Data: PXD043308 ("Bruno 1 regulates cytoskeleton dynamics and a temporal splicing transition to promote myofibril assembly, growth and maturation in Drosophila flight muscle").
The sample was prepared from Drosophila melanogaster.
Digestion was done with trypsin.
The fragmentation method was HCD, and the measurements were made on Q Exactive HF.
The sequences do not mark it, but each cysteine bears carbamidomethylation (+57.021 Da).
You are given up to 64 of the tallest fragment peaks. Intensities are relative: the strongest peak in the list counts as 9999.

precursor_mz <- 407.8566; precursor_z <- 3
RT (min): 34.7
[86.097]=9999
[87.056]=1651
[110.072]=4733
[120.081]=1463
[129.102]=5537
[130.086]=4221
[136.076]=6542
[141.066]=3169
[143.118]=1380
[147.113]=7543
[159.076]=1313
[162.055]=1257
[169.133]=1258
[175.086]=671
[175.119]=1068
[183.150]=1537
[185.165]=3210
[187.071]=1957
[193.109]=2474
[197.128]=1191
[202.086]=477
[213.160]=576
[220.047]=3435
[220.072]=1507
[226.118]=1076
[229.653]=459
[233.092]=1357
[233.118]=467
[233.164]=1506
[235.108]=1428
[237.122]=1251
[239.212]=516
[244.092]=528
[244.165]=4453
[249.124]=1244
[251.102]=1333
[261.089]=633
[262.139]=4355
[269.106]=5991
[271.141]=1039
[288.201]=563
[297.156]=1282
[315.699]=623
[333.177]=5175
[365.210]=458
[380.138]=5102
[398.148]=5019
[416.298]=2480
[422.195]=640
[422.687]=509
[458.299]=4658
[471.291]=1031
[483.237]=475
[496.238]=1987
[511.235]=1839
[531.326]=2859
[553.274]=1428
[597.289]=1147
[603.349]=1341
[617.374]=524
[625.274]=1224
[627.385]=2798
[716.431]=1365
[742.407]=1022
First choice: HMELNTYADK
Estimated confidence: 99%
Next best: -
Elemental formula: C52H80N14O18S | Protein's organism: Drosophila melanogaster | Observed mass: 1220.548 Da | Order taken from the database: H1-M2
Matched peaks:
mz,ion
147.113,y1+
262.139,y2+
333.177,y3+
496.238,y4+
597.289,y5+
269.106,b2+
398.148,b3+
511.235,b4+
625.274,b5+
129.102,y1-H2O+
130.086,y1-NH3+
380.138,b3-H2O+
483.237,a4+
159.076,AD-CO internal
187.071,AD internal
235.108,YA internal
261.089,ME internal
86.097,imm L/I
87.056,imm N
110.072,imm H
136.076,imm Y